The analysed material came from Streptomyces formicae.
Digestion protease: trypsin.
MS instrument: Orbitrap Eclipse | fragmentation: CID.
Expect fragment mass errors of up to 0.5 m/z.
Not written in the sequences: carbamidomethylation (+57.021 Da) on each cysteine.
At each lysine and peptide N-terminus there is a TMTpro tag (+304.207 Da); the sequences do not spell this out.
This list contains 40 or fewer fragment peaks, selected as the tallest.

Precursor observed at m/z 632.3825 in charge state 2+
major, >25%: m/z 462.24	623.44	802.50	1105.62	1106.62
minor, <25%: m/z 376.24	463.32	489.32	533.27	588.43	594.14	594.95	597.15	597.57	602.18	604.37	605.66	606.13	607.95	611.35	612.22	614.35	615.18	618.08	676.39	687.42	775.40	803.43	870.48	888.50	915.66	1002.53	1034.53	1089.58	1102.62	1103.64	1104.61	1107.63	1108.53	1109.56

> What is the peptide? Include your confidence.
{"ALVVDLSSR": "99%"}

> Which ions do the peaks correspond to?
* 376.24 = b1
* 462.24 = y4
* 463.32 = y4 13C
* 489.32 = b2
* 588.43 = b3
* 623.44 = prec-H2O 2+
* 676.39 = y6
* 687.42 = b4
* 775.40 = y7
* 802.50 = b5
* 803.43 = b5 13C
* 870.48 = y8-H2O
* 888.50 = y8
* 915.66 = b6
* 1002.53 = b7
* 1089.58 = b8

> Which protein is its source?
Tat pathway signal sequence domain protein (KY5_6312, A0A291QHP4), residues 235 to 243.

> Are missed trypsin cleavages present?
Zero.

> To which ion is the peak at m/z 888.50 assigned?
The ion y8 gives the peak at m/z 888.50; it corresponds to the last 8 residues (LVVDLSSR), charge 1+.

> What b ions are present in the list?
b1, b2, b3, b4, b5, b6, b7 and b8.